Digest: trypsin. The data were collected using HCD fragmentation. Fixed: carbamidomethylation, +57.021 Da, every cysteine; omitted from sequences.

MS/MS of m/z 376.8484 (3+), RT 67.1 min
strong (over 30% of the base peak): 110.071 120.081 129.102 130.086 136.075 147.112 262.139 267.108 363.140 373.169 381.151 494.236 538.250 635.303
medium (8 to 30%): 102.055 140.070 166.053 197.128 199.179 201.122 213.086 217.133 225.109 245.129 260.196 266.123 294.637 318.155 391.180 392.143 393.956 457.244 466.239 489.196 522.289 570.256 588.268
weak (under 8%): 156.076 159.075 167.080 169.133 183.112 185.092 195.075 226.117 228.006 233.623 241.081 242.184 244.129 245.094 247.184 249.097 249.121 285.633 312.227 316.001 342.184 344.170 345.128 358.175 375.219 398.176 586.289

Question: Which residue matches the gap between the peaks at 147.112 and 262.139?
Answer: Delta = 115.027; match: aspartate (D) (residue mass 115.027).

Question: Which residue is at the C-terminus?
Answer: Residue: lysine (K).

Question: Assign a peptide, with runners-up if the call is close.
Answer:
1. HENIPFEDK, 99%

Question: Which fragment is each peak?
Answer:
- 363.14: b3-18
- 147.11: y1
- 381.15: b3
- 120.08: imm F
- 129.10: y1-18
- 110.07: imm H
- 262.14: y2
- 130.09: y1-17
- 538.25: y4
- 267.11: b2
- 635.30: y5
- 373.17: y3-18
- 494.24: b4
- 217.13: internal PF-28
- 318.16: y5^2
- 102.06: imm E
- 245.13: internal PF
- 466.24: a4
- 391.18: y3
- 489.20: internal PFED
- 392.14: internal FED
- 244.13: y2-18
- 249.10: b2-18

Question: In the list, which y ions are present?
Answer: y1, y2, y3, y4 and y5.

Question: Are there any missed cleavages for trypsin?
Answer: No missed sites.

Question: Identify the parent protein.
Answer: N-acetylneuraminate (7)9-O-acetyltransferase (CASD1, Q96PB1), residues 118 to 126.